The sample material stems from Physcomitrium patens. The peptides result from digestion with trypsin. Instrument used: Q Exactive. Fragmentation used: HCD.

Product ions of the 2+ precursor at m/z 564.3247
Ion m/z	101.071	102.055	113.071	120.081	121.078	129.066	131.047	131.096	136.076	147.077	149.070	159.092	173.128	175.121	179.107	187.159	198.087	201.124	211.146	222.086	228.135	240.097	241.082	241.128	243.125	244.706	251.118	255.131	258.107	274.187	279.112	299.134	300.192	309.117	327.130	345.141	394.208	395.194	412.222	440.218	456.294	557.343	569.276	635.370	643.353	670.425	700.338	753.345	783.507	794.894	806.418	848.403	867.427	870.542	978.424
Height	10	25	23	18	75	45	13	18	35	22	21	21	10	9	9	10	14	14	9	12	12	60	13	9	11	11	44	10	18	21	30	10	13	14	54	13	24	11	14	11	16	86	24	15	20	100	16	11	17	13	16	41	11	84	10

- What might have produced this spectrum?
  1) EQSLITRPLA - 99%

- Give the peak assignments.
  - 300.192: y3 +PLA
- 456.294: y4 +R
- 557.343: y5 +T
- 670.425: y6 +I
- 783.507: y7 +L
- 870.542: y8 +S
- 258.107: b2 +EQ
- 345.141: b3 +S
- 240.097: b2-H2O
- 241.082: b2-NH3
- 327.130: b3-H2O
- 440.218: b4-H2O
- 102.055: a1
- 101.071: imm. Q

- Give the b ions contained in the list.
  b2 and b3.

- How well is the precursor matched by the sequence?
  The error is +0.2 ppm relative to the theoretical m/z of 564.3246.

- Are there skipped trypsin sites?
  Count: 0.

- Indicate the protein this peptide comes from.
  Uncharacterized protein (LOC112292928, A0A2K1JC80), residues 66 to 75.